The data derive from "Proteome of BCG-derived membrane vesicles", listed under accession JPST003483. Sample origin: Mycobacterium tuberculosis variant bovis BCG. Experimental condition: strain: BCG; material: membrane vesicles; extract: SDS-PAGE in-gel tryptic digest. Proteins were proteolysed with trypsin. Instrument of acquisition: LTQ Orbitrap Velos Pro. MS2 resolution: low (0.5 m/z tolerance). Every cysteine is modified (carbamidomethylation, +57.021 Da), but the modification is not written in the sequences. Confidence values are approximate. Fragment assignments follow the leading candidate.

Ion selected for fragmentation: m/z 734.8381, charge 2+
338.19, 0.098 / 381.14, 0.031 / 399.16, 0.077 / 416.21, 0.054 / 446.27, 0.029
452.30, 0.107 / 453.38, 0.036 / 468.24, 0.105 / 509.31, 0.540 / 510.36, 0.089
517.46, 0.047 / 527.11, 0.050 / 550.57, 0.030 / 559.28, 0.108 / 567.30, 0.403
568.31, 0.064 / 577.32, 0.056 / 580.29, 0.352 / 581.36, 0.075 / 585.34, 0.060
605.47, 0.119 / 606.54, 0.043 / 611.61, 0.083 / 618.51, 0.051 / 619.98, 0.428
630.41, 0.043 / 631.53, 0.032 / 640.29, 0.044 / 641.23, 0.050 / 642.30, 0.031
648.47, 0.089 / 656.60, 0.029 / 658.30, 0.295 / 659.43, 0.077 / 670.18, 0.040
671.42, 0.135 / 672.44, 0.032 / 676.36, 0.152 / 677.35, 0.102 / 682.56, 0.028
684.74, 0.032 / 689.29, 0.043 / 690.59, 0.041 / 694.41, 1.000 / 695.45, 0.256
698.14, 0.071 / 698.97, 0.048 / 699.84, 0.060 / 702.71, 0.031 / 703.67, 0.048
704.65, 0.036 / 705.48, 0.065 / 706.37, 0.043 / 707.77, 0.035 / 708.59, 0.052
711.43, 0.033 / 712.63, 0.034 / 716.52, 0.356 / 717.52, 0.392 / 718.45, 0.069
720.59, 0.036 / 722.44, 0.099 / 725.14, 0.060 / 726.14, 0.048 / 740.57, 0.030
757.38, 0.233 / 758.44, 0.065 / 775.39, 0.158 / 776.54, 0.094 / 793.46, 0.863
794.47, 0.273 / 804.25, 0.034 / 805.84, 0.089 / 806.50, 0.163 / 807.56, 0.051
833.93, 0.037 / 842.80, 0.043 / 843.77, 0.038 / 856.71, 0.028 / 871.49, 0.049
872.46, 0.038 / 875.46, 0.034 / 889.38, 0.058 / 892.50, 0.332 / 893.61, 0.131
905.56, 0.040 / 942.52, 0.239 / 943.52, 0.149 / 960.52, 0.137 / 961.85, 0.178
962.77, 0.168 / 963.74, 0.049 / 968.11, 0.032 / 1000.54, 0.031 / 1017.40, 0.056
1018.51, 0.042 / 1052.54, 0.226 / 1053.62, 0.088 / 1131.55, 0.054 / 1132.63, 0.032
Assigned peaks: {"338.19": "y2", "452.30": "y3", "509.31": "y4", "580.29": "y5", "694.41": "y6", "793.46": "y7", "892.50": "y8", "1052.54": "y9", "619.98": "y10(2+)", "577.32": "b4", "676.36": "b5", "775.39": "b6", "889.38": "b7", "960.52": "b8", "1131.55": "b10", "875.46": "y8-17", "399.16": "b3-18", "559.28": "b4-18", "658.30": "b5-18", "757.38": "b6-18", "871.49": "b7-18", "942.52": "b8-18", "1000.54": "b9-17", "453.38": "y3 M+1", "510.36": "y4 M+1", "581.36": "y5 M+1", "659.43": "b5-18 M+1", "695.45": "y6 M+1", "758.44": "b6-18 M+1", "776.54": "b6 M+1", "794.47": "y7 M+1", "893.61": "y8 M+1", "943.52": "b8-18 M+1", "1053.62": "y9 M+1", "1132.63": "b10 M+1"}
Top hit: ETWCVVNAGNYR
Reliability: very strong
PTMs: only the fixed ones | Formula: C63H93N19O20S | Precursor error: +3.5 ppm | Explained intensity: 60% | Cleavages seen: 9 of 11 | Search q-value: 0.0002 | Source protein: Murein polymerase (ponA2, A0A5R1Z6W3) | Residues: 441-452 | Organism: Mycobacterium tuberculosis